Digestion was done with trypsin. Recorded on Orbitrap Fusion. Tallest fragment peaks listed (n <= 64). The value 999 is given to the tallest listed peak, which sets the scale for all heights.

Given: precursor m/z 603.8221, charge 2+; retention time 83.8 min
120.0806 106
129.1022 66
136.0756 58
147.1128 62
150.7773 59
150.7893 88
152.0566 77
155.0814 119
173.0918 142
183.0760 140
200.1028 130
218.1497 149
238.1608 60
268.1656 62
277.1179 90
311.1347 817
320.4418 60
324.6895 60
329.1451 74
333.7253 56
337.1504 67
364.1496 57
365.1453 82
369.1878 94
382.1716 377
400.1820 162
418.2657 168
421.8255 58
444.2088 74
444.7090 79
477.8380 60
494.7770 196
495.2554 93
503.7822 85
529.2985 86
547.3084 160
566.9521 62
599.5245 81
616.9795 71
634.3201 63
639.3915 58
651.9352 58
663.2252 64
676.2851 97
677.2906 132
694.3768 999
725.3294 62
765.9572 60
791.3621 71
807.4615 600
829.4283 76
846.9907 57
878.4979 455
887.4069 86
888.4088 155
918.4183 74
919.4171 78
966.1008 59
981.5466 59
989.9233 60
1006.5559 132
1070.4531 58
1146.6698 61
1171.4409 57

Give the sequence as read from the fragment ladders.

The neutral mass calculated from the precursor m/z 603.8221 and charge 2+ is 1205.630 Da.

y ladder as read from the C-terminus, with water plus a proton (19.018) as the base:
y1 147.1128: +128.0950 = K
y2 218.1497: +71.0369 = A
y4 418.2657: +200.1160 = a mass that would fit L/I + S, or T + V
y5 547.3084: +129.0427 = E
y6 694.3768: +147.0684 = F
y7 807.4615: +113.0847 = L/I
y8 878.4979: +71.0364 = A
y9 1006.5559: +128.0580 = Q
Mass difference, last y ion to MH+: 200.08 = a mass that would fit A + E, or C + P

b ions, from the N-terminus, starting at a proton (1.007):
b? 329.1451: +328.1378 = residues not identified by this step
b? 400.1820: +71.0369 = A

Putting the steps together: (200.08 Da)QALFE(200.1160 Da)AK. This is not a full sequence. I and L are not distinguished.

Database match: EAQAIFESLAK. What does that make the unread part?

EA weighs 200.080, for the gap of 200.08.
SL weighs 200.116, for the gap of 200.1160.
Calculated mass 1205.629 Da; observed 1205.630 Da.

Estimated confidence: 99%
Fragment assignments:
- y(6), 694.3768
- b(3)-H2O, 311.1347
- y(7), 807.4615
- y(8), 878.4979
- b(4)-H2O, 382.1716
- y(9)-H2O++, 494.7770
- y(4), 418.2657
- b(4), 400.1820
- y(5), 547.3084
- y(2), 218.1497
- a(2), 173.0918
- b(2)-H2O, 183.0760
- y(9), 1006.5559
- internal AQ, 200.1028
- imm(F), 120.0806
- b(5)-H2O, 495.2554
- internal FE, 277.1179
- y(5)-H2O, 529.2985
- y(9)++, 503.7822
- b(3), 329.1451
- y(1)-H2O, 129.1022
- y(1), 147.1128
- internal FES, 364.1496